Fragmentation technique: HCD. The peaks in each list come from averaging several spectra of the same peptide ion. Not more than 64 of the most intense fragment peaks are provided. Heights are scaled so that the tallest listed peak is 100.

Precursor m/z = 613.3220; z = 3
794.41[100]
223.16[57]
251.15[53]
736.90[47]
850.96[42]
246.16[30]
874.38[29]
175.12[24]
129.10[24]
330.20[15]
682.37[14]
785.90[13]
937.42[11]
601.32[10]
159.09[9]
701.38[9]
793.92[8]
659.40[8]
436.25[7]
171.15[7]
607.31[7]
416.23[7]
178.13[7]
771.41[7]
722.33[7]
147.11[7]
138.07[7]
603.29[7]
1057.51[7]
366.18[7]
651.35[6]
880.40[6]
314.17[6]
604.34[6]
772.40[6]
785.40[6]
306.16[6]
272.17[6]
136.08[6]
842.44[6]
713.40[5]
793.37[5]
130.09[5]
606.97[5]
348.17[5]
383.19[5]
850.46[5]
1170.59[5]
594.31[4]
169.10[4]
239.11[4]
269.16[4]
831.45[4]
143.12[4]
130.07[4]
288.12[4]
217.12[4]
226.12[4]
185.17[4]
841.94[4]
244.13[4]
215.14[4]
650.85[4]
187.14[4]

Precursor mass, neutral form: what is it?
Using (m/z − 1.00728) × 3, the mass is 1836.944 Da.

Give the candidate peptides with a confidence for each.
HLN[Deamidated]ATIINEGDINTRR
Probability: 0.99

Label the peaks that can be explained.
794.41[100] y14²⁺
223.16[57] a2
251.15[53] b2
736.90[47] y13²⁺
850.96[42] y15²⁺
246.16[30] unknown
874.38[29] unknown
175.12[24] y1
129.10[24] unknown
330.20[15] y5²⁺
682.37[14] unknown
785.90[13] y14-NH3²⁺
937.42[11] unknown
601.32[10] unknown
159.09[9] unknown
701.38[9] y12²⁺
793.92[8] unknown
659.40[8] y5
436.25[7] unknown
171.15[7] unknown
607.31[7] unknown
416.23[7] y7²⁺
178.13[7] unknown
771.41[7] unknown
722.33[7] unknown
147.11[7] unknown
138.07[7] unknown
603.29[7] unknown
1057.51[7] y9-NH3
366.18[7] b3
651.35[6] b6
880.40[6] unknown
314.17[6] unknown
604.34[6] unknown
772.40[6] unknown
785.40[6] y14-H2O²⁺
306.16[6] unknown
272.17[6] unknown
136.08[6] unknown
842.44[6] y15-NH3²⁺
713.40[5] unknown
793.37[5] unknown
130.09[5] unknown
606.97[5] unknown
348.17[5] b3-H2O
383.19[5] unknown
850.46[5] unknown
1170.59[5] y10-NH3
594.31[4] y10²⁺
169.10[4] unknown
239.11[4] unknown
269.16[4] unknown
831.45[4] y7
143.12[4] unknown
130.07[4] unknown
288.12[4] int(N[Deamidated]AT)
217.12[4] unknown
226.12[4] unknown
185.17[4] unknown
841.94[4] y15-H2O²⁺
244.13[4] unknown
215.14[4] int(TI)
650.85[4] y11²⁺
187.14[4] int(TI-CO)

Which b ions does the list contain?
b2, b3 and b6.

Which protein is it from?
Phosphate acetyltransferase (pta, P0A9M8), residues 238 to 253.